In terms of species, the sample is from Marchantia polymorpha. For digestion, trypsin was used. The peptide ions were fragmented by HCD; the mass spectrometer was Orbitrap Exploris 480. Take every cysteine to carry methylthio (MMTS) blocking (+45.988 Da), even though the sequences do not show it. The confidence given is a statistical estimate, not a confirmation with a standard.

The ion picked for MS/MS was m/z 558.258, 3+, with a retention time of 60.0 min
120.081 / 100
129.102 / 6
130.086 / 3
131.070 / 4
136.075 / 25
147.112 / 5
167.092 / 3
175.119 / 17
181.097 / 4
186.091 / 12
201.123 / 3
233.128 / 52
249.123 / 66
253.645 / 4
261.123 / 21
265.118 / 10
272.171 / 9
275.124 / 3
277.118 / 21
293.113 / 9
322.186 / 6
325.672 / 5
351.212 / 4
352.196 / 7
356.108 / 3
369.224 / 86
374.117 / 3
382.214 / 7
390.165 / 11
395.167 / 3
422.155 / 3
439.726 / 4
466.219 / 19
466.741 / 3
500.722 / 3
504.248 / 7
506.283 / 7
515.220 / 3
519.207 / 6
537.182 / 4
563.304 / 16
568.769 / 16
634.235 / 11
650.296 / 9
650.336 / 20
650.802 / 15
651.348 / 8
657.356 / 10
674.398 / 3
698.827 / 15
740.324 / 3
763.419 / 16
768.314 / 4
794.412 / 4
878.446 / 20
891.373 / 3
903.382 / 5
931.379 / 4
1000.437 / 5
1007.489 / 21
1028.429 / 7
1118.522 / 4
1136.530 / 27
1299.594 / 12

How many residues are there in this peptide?
Number of residues: 14.

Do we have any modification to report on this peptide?
The answer is no.

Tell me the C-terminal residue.
Arginine, written R.

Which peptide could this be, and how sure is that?
* FEPYEEDLSGHPPR (99%)

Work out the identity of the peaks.
120.08 = F immonium, 136.08 = Y immonium, 175.12 = y1, 201.12 = int. LS, 233.13 = int. PY-CO, 249.12 = a2, 253.65 = y4(2+), 261.12 = int. PY, 265.12 = int. YE-CO, 272.17 = y2, 277.12 = b2, 293.11 = int. YE, 325.67 = y6(2+), 351.21 = y3-H2O, 352.20 = y3-NH3, 356.11 = int. EED-H2O, 369.22 = y3, 374.12 = int. EED, 382.21 = y7(2+), 390.17 = int. EPY, 422.16 = int. YEE, 439.73 = y8(2+), 466.22 = y12(3+), 504.25 = y9(2+), 506.28 = y4, 519.21 = int. EPYE, 537.18 = int. YEED, 563.30 = y5, 568.77 = y10(2+), 634.24 = int. PYEED, 650.30 = y11(2+), 650.34 = y6, 698.83 = y12(2+), 763.42 = y7, 878.45 = y8, 1007.49 = y9, 1118.52 = y10-H2O, 1136.53 = y10, 1299.59 = y11